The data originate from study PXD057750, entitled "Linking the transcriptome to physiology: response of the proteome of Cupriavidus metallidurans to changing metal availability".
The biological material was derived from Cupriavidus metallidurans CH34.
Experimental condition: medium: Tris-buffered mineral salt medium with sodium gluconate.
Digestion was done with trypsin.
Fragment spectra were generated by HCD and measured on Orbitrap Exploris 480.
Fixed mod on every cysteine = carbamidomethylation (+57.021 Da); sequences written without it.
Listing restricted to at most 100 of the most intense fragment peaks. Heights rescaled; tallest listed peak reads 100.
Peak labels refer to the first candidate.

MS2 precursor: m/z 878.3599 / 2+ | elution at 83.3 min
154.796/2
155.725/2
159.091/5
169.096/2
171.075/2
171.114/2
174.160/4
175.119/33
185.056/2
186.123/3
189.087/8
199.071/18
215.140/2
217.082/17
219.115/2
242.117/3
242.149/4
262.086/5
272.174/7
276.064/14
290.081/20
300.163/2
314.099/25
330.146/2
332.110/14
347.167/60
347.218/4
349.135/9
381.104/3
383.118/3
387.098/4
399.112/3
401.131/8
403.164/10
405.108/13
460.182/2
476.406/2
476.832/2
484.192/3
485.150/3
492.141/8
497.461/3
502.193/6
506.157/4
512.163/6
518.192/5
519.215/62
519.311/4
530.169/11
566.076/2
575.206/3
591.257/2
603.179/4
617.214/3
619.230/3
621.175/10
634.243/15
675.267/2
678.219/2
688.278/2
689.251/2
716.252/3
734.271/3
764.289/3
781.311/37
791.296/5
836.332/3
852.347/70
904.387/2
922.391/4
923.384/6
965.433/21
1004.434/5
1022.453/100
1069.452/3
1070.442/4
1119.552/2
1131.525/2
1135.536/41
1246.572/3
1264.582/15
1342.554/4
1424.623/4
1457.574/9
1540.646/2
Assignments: 1022.453 [y10], 852.347 [y8], 519.215 [y5], 347.167 [y3], 1135.536 [y11], 781.311 [y7], 175.119 [y1], 314.099 [b3-H2O], 965.433 [y9], 290.081 [internal-CE], 199.071 [b2-H2O], 217.082 [b2], 1264.582 [y12], 634.243 [y6], 276.064 [internal-DC], 332.110 [b3], 405.108 [internal-DCE], 403.164 [internal-CEL], 621.175 [b5], 189.087 [a2], 492.141 [b4], 502.193 [y5-NH3], 262.086 [internal-CE-CO], 791.296 [b7], 1004.434 [y10-H2O], 518.192 [internal-DCEL], 1424.623 [y13], 506.157 [internal-TDCE], 387.098 [internal-DCE-H2O], 242.149 [internal-GLA], 603.179 [b5-H2O], 1246.572 [y12-H2O], 716.252 [b6-H2O], 734.271 [b6], 764.289 [y7-NH3], 617.214 [y6-NH3], 330.146 [y3-NH3], 219.115 [internal-AF], 171.114 [internal-LG]
Ranked matches: {"DTDCELGLAFDGDGDR": "very high"}
Modifications: only the fixed ones | Chemical formula: C70H106N20O31S | Matched intensity: 80% | Bond coverage: 12 of 15 | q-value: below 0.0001 | Protein: Phosphomannomutase (cpsG, Q1LJT7) | Protein positions: 230-245 | Protein's organism: Cupriavidus metallidurans | Measured neutral mass: 1754.705 Da